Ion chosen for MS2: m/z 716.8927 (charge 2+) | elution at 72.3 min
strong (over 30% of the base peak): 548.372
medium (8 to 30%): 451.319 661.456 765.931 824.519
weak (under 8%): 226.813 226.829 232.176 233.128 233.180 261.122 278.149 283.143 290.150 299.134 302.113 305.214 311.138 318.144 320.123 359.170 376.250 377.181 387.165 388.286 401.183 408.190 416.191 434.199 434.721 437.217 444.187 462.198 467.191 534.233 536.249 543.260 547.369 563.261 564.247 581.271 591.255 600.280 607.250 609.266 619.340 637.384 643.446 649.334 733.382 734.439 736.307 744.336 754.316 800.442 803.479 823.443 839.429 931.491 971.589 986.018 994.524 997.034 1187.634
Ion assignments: 451.319 [y(1) +K(tmtpro)]; 548.372 [y(2) +P]; 661.456 [y(3) +L]; 824.519 [y(4) +Y]; 971.589 [y(5) +F]; 299.134 [b(4)]; 462.198 [b(5) +Y]; 609.266 [b(6) +F]; 643.446 [y(3)-H2O]; 444.187 [b(5)-H2O]; 591.255 [b(6)-H2O]; 754.316 [b(7)-H2O]; 581.271 [a(6)]; 233.128 [int(PY-CO)]; 261.122 [int(PY)]; 283.143 [int(YF-CO)]; 311.138 [int(YF)]; 318.144 [int(GPY)]; 408.190 [int(PYF)]; 305.214 [whole tag]
ID: GSGPYFYLPK(tmtpro) (firm, 99%)
Monoisotopic mass: 1431.7723 Da
Mass error: -1.0 ppm
Neutral mass: 1431.771 Da

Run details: The digesting enzyme was trypsin. Instrument for these spectra: Orbitrap Fusion Lumos.